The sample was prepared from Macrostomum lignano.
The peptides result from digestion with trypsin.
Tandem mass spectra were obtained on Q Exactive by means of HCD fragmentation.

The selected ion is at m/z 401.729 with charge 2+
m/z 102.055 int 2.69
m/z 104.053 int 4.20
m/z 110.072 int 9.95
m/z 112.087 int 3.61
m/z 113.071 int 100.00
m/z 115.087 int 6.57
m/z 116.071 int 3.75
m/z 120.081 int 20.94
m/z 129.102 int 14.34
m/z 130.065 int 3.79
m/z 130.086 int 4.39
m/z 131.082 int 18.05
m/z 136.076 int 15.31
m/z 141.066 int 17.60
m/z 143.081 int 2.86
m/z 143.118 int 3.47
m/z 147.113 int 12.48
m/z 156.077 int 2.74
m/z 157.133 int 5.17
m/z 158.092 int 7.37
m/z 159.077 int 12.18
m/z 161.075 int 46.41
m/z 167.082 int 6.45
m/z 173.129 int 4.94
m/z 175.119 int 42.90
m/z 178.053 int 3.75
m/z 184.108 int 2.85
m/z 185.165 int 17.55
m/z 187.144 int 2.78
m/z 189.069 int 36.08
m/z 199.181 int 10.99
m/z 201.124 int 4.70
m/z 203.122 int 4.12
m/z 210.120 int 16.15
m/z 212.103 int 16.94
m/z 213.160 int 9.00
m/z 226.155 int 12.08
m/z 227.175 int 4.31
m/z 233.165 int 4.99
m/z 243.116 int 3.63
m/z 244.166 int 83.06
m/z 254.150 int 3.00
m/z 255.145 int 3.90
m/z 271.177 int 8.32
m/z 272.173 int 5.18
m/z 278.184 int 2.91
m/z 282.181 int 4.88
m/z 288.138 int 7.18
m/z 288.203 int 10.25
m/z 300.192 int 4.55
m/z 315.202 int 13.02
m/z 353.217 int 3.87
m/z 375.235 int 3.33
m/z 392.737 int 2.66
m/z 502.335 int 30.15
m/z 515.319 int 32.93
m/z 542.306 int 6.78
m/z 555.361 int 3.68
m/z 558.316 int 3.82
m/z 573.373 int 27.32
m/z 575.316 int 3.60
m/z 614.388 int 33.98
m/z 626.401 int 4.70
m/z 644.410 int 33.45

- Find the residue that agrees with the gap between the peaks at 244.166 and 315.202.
  The distance between the peaks is 71.036, which fits the residue mass of alanine (A), 71.037.

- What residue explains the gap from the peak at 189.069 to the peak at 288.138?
  The gap comes to 99.069. The residue that fits is valine (V), residue mass 99.068.

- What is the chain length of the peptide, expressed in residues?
  The peptide has 8 residues.

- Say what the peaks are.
  y1 (147.11); y2 (244.17); y3 (315.20); y5 (515.32); y6 (614.39); b2 (189.07); b3 (288.14); y1-H2O (129.10); y1-NH3 (130.09); y2-H2O (226.16); a2 (161.08); int. VIS-H2O (282.18); int. VIS (300.19); imm(M) (104.05)

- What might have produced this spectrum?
  GMVISAPK
Confidence in the match: 0.98

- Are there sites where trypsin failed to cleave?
  It has none.

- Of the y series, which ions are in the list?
  y1, y2, y3, y5 and y6.